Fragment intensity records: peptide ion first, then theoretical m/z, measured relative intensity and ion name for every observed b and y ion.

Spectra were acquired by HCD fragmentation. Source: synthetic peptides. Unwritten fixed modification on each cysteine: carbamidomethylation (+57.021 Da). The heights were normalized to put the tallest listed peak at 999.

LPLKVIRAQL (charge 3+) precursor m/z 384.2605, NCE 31
132.102  140 (y1)
211.144  380 (b2)
414.277  280 (y7++)
470.819  120 (y8++)
487.299  180 (y4)
519.345  260 (y9++)
600.383  559 (y5)
699.451  979 (y6)
827.546  999 (y7)
940.630  320 (y8)

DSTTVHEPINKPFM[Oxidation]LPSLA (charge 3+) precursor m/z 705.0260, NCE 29
203.066  140 (b2)
203.139  494 (y2)
290.171  32 (y3)
385.669  11 (b7++)
387.224  365 (y4)
405.162  32 (b4)
434.196  32 (b8++)
490.738  32 (b9++)
500.308  43 (y5)
504.230  32 (b5)
641.289  183 (b6)
660.333  183 (b12++)
733.867  43 (b13++)
770.332  505 (b7)
807.385  333 (b14++)
863.927  999 (b15++)
867.384  75 (b8)
891.464  75 (y8)
912.453  75 (b16++)
955.969  945 (b17++)
980.468  247 (b9)
1012.512  118 (b18++)
1094.511  140 (b10)
1222.606  64 (b11)

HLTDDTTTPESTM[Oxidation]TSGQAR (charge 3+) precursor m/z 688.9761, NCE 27
175.119  60 (y1)
246.156  50 (y2)
251.150  120 (b2)
383.679  90 (y7++)
431.236  130 (y4)
434.203  270 (y8++)
518.268  170 (y5)
582.252  200 (b5)
590.767  999 (y11++)
619.316  300 (y6)
641.291  80 (y12++)
683.299  160 (b6)
766.351  350 (y7)
784.347  120 (b7)
867.399  470 (y8)
885.395  609 (b8)
954.431  180 (y9)
1083.474  100 (y10)
1111.490  130 (b10)
1180.526  320 (y11)
1198.522  40 (b11)

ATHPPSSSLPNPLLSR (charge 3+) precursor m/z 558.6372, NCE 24
262.151  30 (y2)
293.190  170 (y5++)
310.151  20 (b3)
350.211  10 (y6++)
375.235  70 (y3)
383.180  40 (b8++)
398.737  999 (y7++)
439.722  60 (b9++)
455.279  30 (y8++)
488.248  40 (b10++)
488.319  30 (y4)
545.270  30 (b11++)
585.372  579 (y5)
591.289  10 (b6)
593.796  10 (b12++)
678.321  20 (b7)
682.880  20 (y13++)
699.415  100 (y6)
765.353  180 (b8)
796.468  500 (y7)
878.437  390 (b9)
1089.532  40 (b11)

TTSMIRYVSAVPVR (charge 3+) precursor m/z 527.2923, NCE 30
186.124  30 (y3++)
203.103  130 (b2)
371.240  170 (y3)
470.309  40 (y4)
523.809  30 (y9++)
541.346  40 (y5)
580.351  90 (y10++)
628.378  150 (y6)
645.871  130 (y11++)
689.387  999 (y12++)
727.446  10 (y7)
739.911  130 (y13++)
853.424  20 (b7)
890.509  10 (y8)
1110.561  10 (b10)

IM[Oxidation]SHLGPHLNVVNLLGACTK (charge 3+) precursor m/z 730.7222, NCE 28
147.113  100 (y1)
248.160  100 (y2)
261.127  150 (b2)
408.191  150 (y3)
445.221  500 (b8++)
479.228  100 (y4)
485.218  100 (b4)
501.763  300 (b9++)
536.250  649 (y5)
558.785  849 (b10++)
594.824  200 (y11++)
598.302  200 (b5)
608.319  999 (b11++)
649.334  599 (y6)
657.853  350 (b12++)
714.874  450 (b13++)
762.418  300 (y7)
768.422  50 (y14++)
771.417  350 (b14++)
796.932  200 (y15++)
827.958  150 (b15++)
853.475  150 (y16++)
876.461  749 (y8)
889.435  150 (b8)
922.004  100 (y17++)
965.520  500 (y18++)
975.529  599 (y9)
1074.598  150 (y10)
1188.641  300 (y11)

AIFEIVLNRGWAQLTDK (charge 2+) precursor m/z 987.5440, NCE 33
147.113  687 (y1)
185.128  437 (b2)
262.140  624 (y2)
332.197  437 (b3)
363.187  874 (y3)
461.239  999 (b4)
476.271  562 (y4)
574.324  500 (b5)
604.330  125 (y5)
673.392  312 (b6)
675.367  375 (y6)
757.428  375 (y13++)
821.949  187 (y14++)
895.483  624 (y15++)
918.468  125 (y8)
1074.569  125 (y9)
1188.612  437 (y10)
1299.721  375 (b11)
1301.696  437 (y11)
1370.758  437 (b12)
1400.765  624 (y12)
1498.817  312 (b13)
1827.975  125 (b16)

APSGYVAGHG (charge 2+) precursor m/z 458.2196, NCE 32
169.097  280 (b2)
213.098  509 (y2)
256.129  50 (b3)
270.120  410 (y3)
313.151  30 (b4)
341.157  470 (y4)
422.701  749 (y9++)
440.225  330 (y5)
575.282  30 (b6)
603.289  140 (y6)
660.310  440 (y7)
747.342  999 (y8)
844.395  70 (y9)